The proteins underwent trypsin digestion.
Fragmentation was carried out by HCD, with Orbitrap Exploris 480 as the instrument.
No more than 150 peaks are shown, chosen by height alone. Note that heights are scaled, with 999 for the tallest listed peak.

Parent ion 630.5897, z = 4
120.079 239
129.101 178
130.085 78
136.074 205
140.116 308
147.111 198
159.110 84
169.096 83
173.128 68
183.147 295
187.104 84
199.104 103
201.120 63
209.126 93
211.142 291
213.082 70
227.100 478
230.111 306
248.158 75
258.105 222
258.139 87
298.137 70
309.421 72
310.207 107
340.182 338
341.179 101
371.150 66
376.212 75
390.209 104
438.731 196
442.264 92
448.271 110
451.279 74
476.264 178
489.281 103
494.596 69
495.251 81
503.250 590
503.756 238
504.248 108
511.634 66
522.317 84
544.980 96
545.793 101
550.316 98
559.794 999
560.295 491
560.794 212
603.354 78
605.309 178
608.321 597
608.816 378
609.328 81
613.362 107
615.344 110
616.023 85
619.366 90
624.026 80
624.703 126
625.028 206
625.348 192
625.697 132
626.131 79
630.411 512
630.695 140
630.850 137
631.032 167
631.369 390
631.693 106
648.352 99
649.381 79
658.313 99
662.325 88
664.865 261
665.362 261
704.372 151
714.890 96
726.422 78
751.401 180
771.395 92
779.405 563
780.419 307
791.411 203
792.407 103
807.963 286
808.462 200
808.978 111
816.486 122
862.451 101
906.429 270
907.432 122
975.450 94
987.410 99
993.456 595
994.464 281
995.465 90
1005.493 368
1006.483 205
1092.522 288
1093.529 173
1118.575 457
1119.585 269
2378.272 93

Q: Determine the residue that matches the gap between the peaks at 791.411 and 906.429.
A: The peaks are 115.018 apart, matching aspartate (D) with residue mass 115.027.

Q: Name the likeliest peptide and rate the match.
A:
1. GHRIESVPELPLVVSDSVESIEK (99%)

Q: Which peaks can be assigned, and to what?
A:
129.101 → y1-H2O
130.085 → y1-NH3
147.111 → y1
159.110 → SV-CO internal
169.096 → SV-H2O internal
173.128 → SI-CO internal
183.147 → LP-CO internal
187.104 → SV internal
199.104 → PE-CO internal
201.120 → SI internal
211.142 → LP internal
227.100 → PE internal
258.139 → y2-H2O
310.207 → PLV internal
340.182 → PEL internal
390.209 → b7++
438.731 → b8++
476.264 → y4
503.250 → b9++
503.756 → b9++ M+1
550.316 → PELPL internal
559.794 → b10++
560.295 → b10++ M+1
560.794 → b10++ M+2
605.309 → y5
608.321 → b11++
649.381 → PELPLV internal
662.325 → b6-H2O
664.865 → b12++
665.362 → b12++ M+1
704.372 → y6
779.405 → b7
791.411 → y7
862.451 → y16-NH3++
906.429 → y8
907.432 → y8 M+1
975.450 → y9-H2O
993.456 → y9
994.464 → y9 M+1
995.465 → y9 M+2
1005.493 → b9
1092.522 → y10
1093.529 → y10 M+1
1118.575 → b10
1119.585 → b10 M+1